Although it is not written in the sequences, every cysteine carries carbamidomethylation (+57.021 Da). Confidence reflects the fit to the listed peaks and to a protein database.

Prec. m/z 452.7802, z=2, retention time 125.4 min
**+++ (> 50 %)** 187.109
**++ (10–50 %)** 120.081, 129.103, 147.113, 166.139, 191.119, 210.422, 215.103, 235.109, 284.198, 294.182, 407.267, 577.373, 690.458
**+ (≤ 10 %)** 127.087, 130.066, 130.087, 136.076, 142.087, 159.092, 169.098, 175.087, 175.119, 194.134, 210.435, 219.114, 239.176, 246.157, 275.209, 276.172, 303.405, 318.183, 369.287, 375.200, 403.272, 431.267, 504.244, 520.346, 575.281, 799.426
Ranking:
  DVIGIIFK 99%
Mods: none
Molecular formula: C44H73N9O11
Intensity explained: 63%
Bonds covered: 5 of 7
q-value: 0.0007
Protein match: LD39232p2 (Dmel\CG43346, M9NEW0)
Position in protein: 8-15
Observed mass: 903.546 Da
Order taken from the database: D1-V2, G4-I5
Peak identities:
ion	m/z
imm(F)	120.081
y(1)-H2O	129.103
y(1)-NH3	130.087
y(1)	147.113
a(2)	187.109
b(2)	215.103
y(2)-H2O	276.172
int. IGI	284.198
y(2)	294.182
y(3)	407.267
int. GIIF	431.267
y(5)	577.373
y(6)	690.458

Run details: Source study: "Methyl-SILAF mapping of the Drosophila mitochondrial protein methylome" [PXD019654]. Biological source: Drosophila melanogaster. Cleavage enzyme: trypsin. Fragmented by HCD.